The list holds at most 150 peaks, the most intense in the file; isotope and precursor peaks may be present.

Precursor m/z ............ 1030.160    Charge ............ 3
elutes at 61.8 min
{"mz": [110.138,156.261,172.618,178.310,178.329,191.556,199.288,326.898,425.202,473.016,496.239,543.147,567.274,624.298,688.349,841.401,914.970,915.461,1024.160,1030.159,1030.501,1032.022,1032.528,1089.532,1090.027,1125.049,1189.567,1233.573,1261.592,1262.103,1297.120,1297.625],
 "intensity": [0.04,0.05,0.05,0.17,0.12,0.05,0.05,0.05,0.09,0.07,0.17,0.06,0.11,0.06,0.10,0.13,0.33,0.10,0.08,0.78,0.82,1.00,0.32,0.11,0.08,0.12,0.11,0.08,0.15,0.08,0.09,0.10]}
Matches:
1. [Gln->pyro-Glu]-QVVDAAGSEADPHPVGALTAADRDTWTQAR	0.90
Explained intensity: 81%; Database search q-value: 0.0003; Precursor neutral mass: 3087.458 Da; Order taken from the database: Q1-D4, P12-H13, P14-R30
Annotation: 914.970 = y17²⁺ | 1032.022 = y19²⁺ +PH | 1089.532 = y20²⁺ +D | 1125.049 = y21²⁺ +A | 1189.567 = y22²⁺ +E | 1261.592 = y24²⁺ +GS | 1297.120 = y25²⁺ +A | 425.202 = b4 | 496.239 = b5 +A | 567.274 = b6 +A | 624.298 = b7 +G | 1024.160 = prec-H2O³⁺ | 1030.159 = prec³⁺ | 1030.501 = prec³⁺ isotope | 1032.528 = y19²⁺ isotope | 1090.027 = y20²⁺ isotope | 1262.103 = y24²⁺ isotope | 1297.625 = y25²⁺ isotope

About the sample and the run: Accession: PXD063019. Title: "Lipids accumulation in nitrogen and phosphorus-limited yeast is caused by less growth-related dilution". The study's record names Yarrowia lipolytica and Rhodotorula toruloides. Recorded for this sample: strain: IFO0880; material: cells; method: label-free data-dependent acquisition, Orbitrap Fusion Lumos. Digest: trypsin. Tandem mass spectra were obtained by HCD.